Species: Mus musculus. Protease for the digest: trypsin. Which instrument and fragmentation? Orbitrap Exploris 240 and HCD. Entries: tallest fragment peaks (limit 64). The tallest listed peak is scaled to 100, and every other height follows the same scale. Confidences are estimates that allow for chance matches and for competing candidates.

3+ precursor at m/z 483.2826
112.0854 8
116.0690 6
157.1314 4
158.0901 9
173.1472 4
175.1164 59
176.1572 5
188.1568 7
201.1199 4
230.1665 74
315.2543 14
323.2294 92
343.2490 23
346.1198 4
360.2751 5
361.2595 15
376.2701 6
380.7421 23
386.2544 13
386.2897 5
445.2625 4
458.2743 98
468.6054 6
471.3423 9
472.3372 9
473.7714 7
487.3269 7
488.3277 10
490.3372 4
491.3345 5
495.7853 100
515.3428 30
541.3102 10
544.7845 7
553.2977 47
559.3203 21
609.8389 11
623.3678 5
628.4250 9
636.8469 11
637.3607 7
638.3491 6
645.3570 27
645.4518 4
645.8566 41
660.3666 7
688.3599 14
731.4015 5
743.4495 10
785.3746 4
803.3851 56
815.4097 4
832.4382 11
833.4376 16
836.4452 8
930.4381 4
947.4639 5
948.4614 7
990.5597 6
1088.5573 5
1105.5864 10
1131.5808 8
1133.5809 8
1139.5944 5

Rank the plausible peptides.
- (tmt)-LN(deam)TEDIK(tmt)R [99%]

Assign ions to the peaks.
175.1164: y1+ +R, 645.4518: y3+ +IK(tmt), 323.2294: y3++, 380.7421: y4++ +D, 445.2625: y5++ +E, 990.5597: y6+ +T, 495.7853: y6++, 1105.5864: y7+ +N(deam), 553.2977: y7++, 343.2490: b1+ +(tmt)-L, 458.2743: b2+ +N(deam), 559.3203: b3+ +T, 688.3599: b4+ +E, 803.3851: b5+ +D, 637.3607: b7++ +IK(tmt), 158.0901: y1-NH3+, 515.3428: y2-NH3+, 628.4250: y3-NH3+, 743.4495: y4-NH3+, 1088.5573: y7-NH3+, 544.7845: y7-NH3++, 541.3102: b3-H2O+, 785.3746: b5-H2O+, 315.2543: a1+, 660.3666: a4+, 346.1198: int N(deam)TE, 471.3423: int IK(tmt), 112.0854: immonium R-NH3, 230.1665: intact tag

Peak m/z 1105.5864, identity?
m/z 1105.5864 is y7+: the last 7 residues (NTEDIKR), charge 1+.